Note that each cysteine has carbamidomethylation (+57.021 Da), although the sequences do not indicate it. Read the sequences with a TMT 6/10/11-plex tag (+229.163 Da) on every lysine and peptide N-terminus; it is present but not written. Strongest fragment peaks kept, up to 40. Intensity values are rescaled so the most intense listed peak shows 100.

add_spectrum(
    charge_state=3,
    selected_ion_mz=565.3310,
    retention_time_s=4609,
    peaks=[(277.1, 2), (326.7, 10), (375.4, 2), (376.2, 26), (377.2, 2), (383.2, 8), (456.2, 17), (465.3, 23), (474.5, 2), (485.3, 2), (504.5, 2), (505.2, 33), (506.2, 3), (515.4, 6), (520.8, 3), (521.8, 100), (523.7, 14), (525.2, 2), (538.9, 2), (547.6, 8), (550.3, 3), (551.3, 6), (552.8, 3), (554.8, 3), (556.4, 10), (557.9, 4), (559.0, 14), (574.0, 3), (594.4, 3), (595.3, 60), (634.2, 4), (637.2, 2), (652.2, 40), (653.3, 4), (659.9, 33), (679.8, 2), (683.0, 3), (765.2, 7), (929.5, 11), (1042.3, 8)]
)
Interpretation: ELEQSLLFEK (99%)
Mods: only the fixed ones | Chemical formula: C72[13C]8H130N14[15N]2O23 | Calculated mass: 1692.9704 Da | Precursor error: +0.5 ppm | Share of listed intensity explained: 81% | Backbone bonds with an ion: 5 of 9 | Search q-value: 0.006 | Source protein: CAP-GLY domain containing linker protein 1 (Clip1, F8WIA1) | Species: Mus musculus | Order taken from the database: E1-E3, Q4-L6
Peak identities: y3++ (326.7), y1+ (376.2), y1+ isotope (377.2), y4++ (383.2), b6-H2O++ (456.2), b6++ (465.3), y2+ (505.2), y2+ isotope (506.2), b7++ (521.8), y7++ (547.6), b8++ (595.3), y3-H2O+ (634.2), y3+ (652.2), y3+ isotope (653.3), b9++ (659.9), y4+ (765.2), b6+ (929.5), b7+ (1042.3)

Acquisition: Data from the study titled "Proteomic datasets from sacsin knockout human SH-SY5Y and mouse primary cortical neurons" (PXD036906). This one is from Mus musculus. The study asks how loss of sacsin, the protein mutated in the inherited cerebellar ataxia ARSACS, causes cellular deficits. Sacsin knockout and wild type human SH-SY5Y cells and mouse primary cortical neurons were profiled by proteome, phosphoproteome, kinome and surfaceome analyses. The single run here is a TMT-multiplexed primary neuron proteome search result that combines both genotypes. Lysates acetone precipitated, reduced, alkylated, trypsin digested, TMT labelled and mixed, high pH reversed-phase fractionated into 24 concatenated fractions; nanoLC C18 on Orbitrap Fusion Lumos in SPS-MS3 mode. Cleavage enzyme: trypsin. MS/MS fragmentation: CID. Fragment masses are of low resolution, good to about 0.5 m/z.